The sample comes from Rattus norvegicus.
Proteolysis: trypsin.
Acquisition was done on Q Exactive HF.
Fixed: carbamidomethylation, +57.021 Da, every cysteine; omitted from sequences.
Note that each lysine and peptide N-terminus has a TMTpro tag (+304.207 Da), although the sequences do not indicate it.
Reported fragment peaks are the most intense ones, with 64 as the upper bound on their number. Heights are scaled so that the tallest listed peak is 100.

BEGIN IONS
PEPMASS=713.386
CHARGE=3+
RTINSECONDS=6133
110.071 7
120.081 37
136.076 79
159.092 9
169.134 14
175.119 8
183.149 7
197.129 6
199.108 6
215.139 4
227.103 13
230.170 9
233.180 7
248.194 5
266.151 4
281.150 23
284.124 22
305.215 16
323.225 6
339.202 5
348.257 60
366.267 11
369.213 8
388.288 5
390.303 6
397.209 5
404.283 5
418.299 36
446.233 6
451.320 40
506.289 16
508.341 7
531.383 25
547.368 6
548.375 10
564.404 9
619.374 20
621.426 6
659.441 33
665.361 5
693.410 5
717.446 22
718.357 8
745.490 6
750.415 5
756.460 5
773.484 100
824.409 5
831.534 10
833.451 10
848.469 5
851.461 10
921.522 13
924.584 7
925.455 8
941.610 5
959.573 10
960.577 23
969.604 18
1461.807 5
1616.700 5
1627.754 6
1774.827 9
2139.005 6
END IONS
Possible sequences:
* ILQNPVSSGFNPEGIYV, probability 0.90
PTMs: only the fixed ones; Molecular formula: C92[13C]7H153N21[15N]2O29; Calculated mass: 2137.1380 Da; Intensity explained: 51%; Measured neutral mass: 2137.136 Da; Residues whose order the peaks leave open: P5-V6, S7-N11, P12-I15, Y16-V17
Ion assignments:
Imm-F	120.08
Imm-Y	136.08
int. PV-28	169.13
int. PV	197.13
int. PE-28	199.11
int. PE	227.10
y2	281.15
int. PEG	284.12
whole tag	305.22
a1	390.30
int. PEGI	397.21
b1	418.30
b2	531.38
b3	659.44
a4	745.49
b4-17	756.46
b4	773.48
a6	941.61
b6	969.60
b11	1461.81